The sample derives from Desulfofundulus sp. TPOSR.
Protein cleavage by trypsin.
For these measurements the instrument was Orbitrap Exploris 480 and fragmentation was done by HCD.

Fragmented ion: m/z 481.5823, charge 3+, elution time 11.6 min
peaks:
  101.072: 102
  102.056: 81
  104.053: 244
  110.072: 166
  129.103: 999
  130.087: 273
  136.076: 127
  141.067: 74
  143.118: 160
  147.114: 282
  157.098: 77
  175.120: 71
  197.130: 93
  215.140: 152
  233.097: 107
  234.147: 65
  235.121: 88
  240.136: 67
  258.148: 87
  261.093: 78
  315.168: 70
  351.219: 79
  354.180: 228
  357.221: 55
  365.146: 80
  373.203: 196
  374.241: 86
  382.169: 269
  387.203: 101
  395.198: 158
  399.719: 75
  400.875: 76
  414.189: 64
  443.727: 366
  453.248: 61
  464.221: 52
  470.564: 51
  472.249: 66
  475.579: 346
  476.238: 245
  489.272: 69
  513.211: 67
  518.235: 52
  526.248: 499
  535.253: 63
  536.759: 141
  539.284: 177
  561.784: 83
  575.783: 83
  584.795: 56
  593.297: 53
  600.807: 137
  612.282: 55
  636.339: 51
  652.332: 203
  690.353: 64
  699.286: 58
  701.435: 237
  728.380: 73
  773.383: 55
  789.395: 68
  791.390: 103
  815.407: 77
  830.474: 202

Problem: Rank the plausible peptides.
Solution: ELKGEPHYDVQK
Certainty: firm
Could also be: n/a

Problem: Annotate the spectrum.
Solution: immonium Q at 101.072; a1 at 102.056; immonium H at 110.072; y1-18 at 129.103; y1-17 at 130.087; immonium Y at 136.076; y1 at 147.114; a2 at 215.140; PH internal at 235.121; y2-17 at 258.148; KGE internal at 315.168; y3 at 374.241; b7-18^2 at 387.203; y6^2 at 395.198; y10^3 at 400.875; y7^2 at 443.727; precursor-18^3 at 475.579; y4 at 489.272; PHYD internal at 513.211; b9-18^2 at 526.248; b9^2 at 535.253; y9^2 at 536.759; b5-18 at 539.284; b10-18^2 at 575.783; y10^2 at 600.807; PHYDV internal at 612.282; b6-18 at 636.339; y5 at 652.332; y6 at 789.395